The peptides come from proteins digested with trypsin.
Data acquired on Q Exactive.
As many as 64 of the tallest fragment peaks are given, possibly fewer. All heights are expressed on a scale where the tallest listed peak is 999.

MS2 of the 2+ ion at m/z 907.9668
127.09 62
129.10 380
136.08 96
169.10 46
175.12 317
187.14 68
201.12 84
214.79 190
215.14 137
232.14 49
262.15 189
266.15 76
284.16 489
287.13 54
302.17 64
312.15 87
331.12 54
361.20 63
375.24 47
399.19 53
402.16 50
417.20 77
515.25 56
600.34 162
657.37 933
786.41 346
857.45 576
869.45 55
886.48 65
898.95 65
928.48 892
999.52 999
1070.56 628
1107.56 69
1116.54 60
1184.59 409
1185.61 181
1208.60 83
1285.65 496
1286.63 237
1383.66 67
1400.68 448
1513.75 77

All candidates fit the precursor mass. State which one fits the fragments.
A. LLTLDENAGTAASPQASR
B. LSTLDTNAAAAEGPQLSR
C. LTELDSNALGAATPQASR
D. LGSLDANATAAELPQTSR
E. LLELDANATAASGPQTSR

B, that is, LSTLDTNAAAAEGPQLSR. Ion types: b and y; matched: 2 for A, 16 for B, 3 for C, 2 for D and 2 for E.

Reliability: 99%
Assigned peaks: y1 = 175.12, int. TL-28 = 187.14, b2 = 201.12, int. TL = 215.14, y2 = 262.15, b3-18 = 284.16, int. TNA = 287.13, b3 = 302.17, int. DTN = 331.12, y3 = 375.24, int. DTNA = 402.16, int. STLD = 417.20, y5 = 600.34, y6 = 657.37, y7 = 786.41, y8 = 857.45, b9-18 = 869.45, prec-18^2 = 898.95, y9 = 928.48, y10 = 999.52, y11 = 1070.56, y12 = 1184.59, y13 = 1285.65, y14-17 = 1383.66, y14 = 1400.68, y15 = 1513.75